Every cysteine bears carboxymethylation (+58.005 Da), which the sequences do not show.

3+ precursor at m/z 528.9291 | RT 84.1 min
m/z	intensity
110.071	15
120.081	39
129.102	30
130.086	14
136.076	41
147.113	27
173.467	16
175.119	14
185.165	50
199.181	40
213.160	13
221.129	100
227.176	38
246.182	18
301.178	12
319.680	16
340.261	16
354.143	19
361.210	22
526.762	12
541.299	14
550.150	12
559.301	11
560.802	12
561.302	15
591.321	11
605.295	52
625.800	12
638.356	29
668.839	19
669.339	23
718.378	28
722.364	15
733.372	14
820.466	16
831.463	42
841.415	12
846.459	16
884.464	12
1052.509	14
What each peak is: 147.113 [y(1) +K] | 884.464 [y(7)] | 560.802 [y(9)(2+) +HV] | 668.839 [y(11)(2+) +TD] | 605.295 [b(10)(2+)] | 129.102 [y(1)-18] | 130.086 [y(1)-17] | 820.466 [y(7)-64] | 733.372 [y(12)-18(2+)] | 221.129 [a(2)] | 354.143 [TDH internal] | 110.071 [imm H] | 120.081 [imm F] | 561.302 [y(9)(2+) M+1] | 669.339 [y(11)(2+) M+1]
Best match: TFTDHVM[Oxidation]LFTQTK
Confidence in the match: fairly high
Elemental formula: C71H109N17O22S
Precursor error: +0.1 ppm
Bond coverage: 5 of 12
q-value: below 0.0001
Measured neutral mass: 1583.765 Da

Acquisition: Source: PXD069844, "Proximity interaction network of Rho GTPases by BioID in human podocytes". Sample origin: Homo sapiens. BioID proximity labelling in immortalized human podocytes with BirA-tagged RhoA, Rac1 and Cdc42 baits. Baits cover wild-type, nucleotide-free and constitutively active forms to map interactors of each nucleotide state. Doxycycline-induced BirA-Rho GTPase, 50 uM biotin 16 h, RIPA lysis, streptavidin pulldown, gel stacking band, trypsin digestion, nanoLC 3 h gradient, Orbitrap Fusion HCD, Mascot search. Sample details: material: immortalized podocytes, streptavidin pulldown; treatment: BioID bait Cdc42; genotype: wild type. Peptides were generated by digestion with trypsin. Which instrument? Orbitrap Fusion.